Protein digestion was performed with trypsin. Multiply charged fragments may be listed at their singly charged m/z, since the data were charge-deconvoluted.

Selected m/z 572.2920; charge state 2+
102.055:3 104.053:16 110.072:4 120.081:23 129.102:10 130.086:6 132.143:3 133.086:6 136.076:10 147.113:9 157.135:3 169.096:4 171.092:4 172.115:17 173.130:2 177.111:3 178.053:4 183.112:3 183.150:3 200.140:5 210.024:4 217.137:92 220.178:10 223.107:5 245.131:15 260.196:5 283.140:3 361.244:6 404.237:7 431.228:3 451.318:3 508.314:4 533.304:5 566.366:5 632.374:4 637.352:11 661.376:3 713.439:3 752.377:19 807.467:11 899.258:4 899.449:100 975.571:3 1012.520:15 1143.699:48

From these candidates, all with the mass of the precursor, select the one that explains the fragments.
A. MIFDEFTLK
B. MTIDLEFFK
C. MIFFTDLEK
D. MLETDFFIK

MIFDEFTLK, listed as A.

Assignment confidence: 0.99
Peaks accounted for:
102.055,E immonium
104.053,M immonium
120.081,F immonium
129.102,y1-H2O
130.086,y1-NH3
147.113,y1
217.137,a2
245.131,b2
260.196,y2
361.244,y3
508.314,y4
637.352,y5
752.377,y6
899.449,y7
1012.520,y8